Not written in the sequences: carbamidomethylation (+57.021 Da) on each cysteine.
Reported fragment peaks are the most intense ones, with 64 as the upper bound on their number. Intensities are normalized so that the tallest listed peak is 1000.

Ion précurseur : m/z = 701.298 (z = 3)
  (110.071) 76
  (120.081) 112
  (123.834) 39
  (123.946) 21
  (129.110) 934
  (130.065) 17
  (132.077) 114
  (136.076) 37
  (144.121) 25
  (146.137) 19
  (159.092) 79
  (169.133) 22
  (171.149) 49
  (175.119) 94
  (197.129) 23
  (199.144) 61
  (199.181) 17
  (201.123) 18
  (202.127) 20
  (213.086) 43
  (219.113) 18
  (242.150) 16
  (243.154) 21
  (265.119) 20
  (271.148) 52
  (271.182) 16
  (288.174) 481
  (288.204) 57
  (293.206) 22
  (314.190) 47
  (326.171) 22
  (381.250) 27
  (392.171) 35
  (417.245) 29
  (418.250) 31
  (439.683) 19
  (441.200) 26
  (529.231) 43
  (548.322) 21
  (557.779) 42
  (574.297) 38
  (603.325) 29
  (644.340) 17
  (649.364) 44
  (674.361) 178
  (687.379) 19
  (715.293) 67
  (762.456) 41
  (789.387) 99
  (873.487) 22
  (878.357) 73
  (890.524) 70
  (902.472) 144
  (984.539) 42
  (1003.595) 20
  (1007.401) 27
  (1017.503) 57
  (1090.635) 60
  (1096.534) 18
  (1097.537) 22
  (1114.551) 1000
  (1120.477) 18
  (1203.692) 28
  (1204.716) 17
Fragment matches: 110.07 -> immonium H, 120.08 -> immonium F, 136.08 -> immonium Y, 159.09 -> immonium W, 175.12 -> y1, 265.12 -> y4++, 392.17 -> y3, 439.68 -> y7++, 529.23 -> y4, 715.29 -> y6, 878.36 -> y7, 1007.40 -> y8, 1120.48 -> y9
Candidate sequences:
#1 CKFAEWCLEYGEHGCR (prob. 0.85)
Calculated mass: 2100.8604 Da | Bond coverage: 7 of 15 | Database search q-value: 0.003

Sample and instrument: Sampled organism(s): Homo sapiens. Experimental condition: material: brain tissue, entorhinal cortex; clinical group: Alzheimer's disease (Braak stage III-IV); extract: NAS-d3 chemical acetylation, unenriched peptides (global proteome and acetylome). Cleavage enzyme: trypsin. The measurements used Q Exactive HF as the mass spectrometer and HCD for fragmentation.